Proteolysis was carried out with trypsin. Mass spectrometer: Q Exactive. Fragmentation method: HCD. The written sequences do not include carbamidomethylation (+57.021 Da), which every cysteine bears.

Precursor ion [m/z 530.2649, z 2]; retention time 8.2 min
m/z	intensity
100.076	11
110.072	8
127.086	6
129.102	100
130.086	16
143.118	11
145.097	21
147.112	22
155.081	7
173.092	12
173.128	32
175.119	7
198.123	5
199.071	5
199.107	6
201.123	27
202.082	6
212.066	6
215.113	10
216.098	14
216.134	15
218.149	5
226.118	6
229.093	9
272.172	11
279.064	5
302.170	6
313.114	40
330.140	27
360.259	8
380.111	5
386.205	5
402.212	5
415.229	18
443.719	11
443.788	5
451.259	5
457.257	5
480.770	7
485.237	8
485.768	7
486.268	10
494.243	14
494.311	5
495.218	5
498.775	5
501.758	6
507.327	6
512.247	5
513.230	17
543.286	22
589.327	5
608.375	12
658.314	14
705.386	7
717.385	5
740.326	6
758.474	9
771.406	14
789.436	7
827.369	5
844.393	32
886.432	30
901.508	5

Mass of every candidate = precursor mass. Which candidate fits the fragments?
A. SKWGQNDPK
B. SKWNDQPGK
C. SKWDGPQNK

C, which is SKWDGPQNK.

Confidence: 99%
Labelled peaks: 147.112: y1 | 486.268: y4 | 543.286: y5 | 658.314: y6 | 844.393: y7 | 216.134: b2 | 402.212: b3 | 129.102: y1-H2O | 130.086: y1-NH3 | 827.369: y7-NH3 | 198.123: b2-H2O | 199.107: b2-NH3